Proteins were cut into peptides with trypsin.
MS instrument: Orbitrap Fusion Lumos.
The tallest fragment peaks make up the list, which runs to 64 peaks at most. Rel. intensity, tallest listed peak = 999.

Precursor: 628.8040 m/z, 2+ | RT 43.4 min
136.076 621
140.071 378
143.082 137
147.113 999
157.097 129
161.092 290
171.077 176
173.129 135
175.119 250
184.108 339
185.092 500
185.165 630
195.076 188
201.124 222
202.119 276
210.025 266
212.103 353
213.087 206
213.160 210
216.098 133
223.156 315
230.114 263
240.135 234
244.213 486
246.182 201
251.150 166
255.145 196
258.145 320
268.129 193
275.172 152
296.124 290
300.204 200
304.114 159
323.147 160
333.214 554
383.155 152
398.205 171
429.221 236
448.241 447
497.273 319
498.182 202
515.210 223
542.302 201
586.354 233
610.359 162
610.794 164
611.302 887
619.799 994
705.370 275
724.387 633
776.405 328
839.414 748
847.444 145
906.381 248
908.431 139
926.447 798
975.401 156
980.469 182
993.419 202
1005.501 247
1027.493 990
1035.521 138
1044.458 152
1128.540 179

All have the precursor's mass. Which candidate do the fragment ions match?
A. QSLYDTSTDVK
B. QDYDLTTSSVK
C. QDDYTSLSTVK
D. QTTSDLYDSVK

Selected: D, QTTSDLYDSVK. How many b and y ions does each candidate match? 4 for A, 4 for B, 3 for C and 11 for D.

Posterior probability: 0.99
Interpreted peaks: Imm-Y = 136.076, y1 = 147.113, a2 = 202.119, b2-H2O = 212.103, b2-NH3 = 213.087, b2 = 230.114, y2 = 246.182, internal TSD = 304.114, y3 = 333.214, y4 = 448.241, b5-H2O = 515.210, y5 = 611.302, prec-H2O²⁺ = 619.799, y6 = 724.387, y7 = 839.414, b8-H2O = 906.381, y8-H2O = 908.431, y8 = 926.447, b9-H2O = 993.419, y9 = 1027.493, y10 = 1128.540